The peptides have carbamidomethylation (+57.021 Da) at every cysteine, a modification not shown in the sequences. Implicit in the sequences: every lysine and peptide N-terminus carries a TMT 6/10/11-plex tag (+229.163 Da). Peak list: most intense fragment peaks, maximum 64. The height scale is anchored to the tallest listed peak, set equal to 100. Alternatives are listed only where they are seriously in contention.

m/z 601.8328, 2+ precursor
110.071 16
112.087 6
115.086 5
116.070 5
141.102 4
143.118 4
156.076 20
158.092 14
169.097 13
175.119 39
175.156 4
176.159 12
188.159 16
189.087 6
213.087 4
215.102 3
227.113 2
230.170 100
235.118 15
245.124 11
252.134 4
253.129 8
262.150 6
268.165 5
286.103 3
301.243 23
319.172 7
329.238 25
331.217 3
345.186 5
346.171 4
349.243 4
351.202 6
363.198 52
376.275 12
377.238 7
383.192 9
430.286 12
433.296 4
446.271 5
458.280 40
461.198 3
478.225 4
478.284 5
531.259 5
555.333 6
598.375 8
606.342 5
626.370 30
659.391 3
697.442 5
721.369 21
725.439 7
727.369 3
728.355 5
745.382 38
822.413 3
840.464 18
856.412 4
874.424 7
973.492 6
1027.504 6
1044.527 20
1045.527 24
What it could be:
* VEPAVDTSR, 99%
PTMs: only the fixed ones
Intensity explained: 66%
Species: Homo sapiens
Precursor neutral mass: 1201.651 Da
Order not fixed by the main ion series: none
Explained peaks:
y1 +R: 175.12
y2 +S: 262.15
y3 +T: 363.20
y4 +D: 478.23
y7 +PAV: 745.38
y8 +E: 874.42
b1 +V: 329.24
b2 +E: 458.28
b3 +P: 555.33
b4 +A: 626.37
b5 +V: 725.44
b6 +D: 840.46
y1-NH3: 158.09
y2-NH3: 245.12
y3-H2O: 345.19
y3-NH3: 346.17
y4-NH3: 461.20
y7-H2O: 727.37
y7-NH3: 728.36
y8-H2O: 856.41
a1: 301.24
a2: 430.29
a4: 598.38
a5: 697.44
int PA-CO: 141.10
int PA: 169.10
int TS: 189.09
int VD: 215.10
int PAV: 268.17
int PAVD: 383.19
imm. R-NH3: 112.09
cleaved tag: 230.17

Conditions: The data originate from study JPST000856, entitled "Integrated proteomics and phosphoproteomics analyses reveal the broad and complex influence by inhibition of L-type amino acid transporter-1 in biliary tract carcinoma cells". The sample was sourced from Homo sapiens. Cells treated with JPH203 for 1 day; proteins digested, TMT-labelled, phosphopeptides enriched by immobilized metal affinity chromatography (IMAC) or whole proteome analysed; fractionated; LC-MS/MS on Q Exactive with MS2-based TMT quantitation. Cleavage enzyme: trypsin. Spectrometer: Q Exactive.